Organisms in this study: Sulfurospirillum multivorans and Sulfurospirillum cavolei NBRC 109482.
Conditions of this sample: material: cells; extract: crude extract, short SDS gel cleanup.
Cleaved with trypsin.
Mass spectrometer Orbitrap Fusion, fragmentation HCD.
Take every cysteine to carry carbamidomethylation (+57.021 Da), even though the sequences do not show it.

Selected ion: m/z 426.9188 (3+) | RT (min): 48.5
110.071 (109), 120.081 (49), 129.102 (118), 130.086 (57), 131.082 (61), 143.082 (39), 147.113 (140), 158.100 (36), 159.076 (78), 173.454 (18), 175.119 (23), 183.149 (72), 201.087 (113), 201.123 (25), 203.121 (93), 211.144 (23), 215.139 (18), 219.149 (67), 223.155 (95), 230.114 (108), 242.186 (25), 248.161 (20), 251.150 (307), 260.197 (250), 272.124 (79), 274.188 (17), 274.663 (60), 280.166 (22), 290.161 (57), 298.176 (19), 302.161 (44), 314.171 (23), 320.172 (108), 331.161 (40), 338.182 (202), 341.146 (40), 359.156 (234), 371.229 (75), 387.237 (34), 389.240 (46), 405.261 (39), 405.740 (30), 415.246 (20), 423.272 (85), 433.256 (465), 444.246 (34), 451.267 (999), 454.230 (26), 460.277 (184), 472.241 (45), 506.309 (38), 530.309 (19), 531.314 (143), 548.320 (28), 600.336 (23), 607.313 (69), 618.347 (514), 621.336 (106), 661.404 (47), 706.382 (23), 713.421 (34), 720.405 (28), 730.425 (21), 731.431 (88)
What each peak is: y1 = 147.11 | y2 = 260.20 | y3 = 389.24 | y4 = 460.28 | y5 = 531.31 | y6 = 618.35 | y7 = 731.43 | b2 = 251.15 | b3 = 338.18 | b4 = 451.27 | b5 = 548.32 | b5++ = 274.66 | b6 = 661.40 | y1-H2O = 129.10 | y1-NH3 = 130.09 | y2-H2O = 242.19 | y3-H2O = 371.23 | y6-H2O = 600.34 | y7-H2O = 713.42 | y8-H2O++ = 405.74 | b3-H2O = 320.17 | b4-H2O = 433.26 | b5-H2O = 530.31 | b7-H2O = 730.43 | a2 = 223.16 | a4 = 423.27 | int(SA-CO) = 131.08 | int(AA) = 143.08 | int(SA) = 159.08 | int(LP-CO) = 183.15 | int(AE) = 201.09 | int(LS) = 201.12 | int(LP) = 211.14 | int(SAA) = 230.11 | int(AAE) = 272.12 | int(SLP-H2O) = 280.17 | int(SLP) = 298.18 | int(AEI) = 314.17 | int(SAAE) = 359.16 | immonium H = 110.07
Best match: HLSLPLSAAEIK, 0.99
Molecular formula: C58H99N15O17
Calculated monoisotopic mass: 1277.7343 Da
Matched intensity: 84%
Backbone bonds with an ion: 10 of 11
Protein's organism: Sulfurospirillum multivorans